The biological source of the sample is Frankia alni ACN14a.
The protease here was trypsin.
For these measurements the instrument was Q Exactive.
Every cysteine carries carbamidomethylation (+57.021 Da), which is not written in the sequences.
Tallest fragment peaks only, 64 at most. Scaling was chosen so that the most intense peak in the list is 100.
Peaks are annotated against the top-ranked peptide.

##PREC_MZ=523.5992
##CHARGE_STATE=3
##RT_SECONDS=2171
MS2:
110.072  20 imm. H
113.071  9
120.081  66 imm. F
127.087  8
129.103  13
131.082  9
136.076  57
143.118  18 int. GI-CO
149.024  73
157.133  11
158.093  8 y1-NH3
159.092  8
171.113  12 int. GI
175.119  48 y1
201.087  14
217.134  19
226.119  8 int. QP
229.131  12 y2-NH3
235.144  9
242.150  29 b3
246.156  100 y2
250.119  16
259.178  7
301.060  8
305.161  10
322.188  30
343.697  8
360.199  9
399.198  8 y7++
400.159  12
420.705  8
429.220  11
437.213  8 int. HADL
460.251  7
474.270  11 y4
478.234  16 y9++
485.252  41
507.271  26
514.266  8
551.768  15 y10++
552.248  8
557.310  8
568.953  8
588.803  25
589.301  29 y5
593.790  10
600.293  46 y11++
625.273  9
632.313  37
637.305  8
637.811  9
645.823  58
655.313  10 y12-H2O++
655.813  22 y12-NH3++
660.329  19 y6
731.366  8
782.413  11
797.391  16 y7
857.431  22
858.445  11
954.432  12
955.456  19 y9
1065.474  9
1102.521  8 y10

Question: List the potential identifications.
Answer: AGIQPFGTHADLDAR
Conf.: almost certain
Alternatives: n/a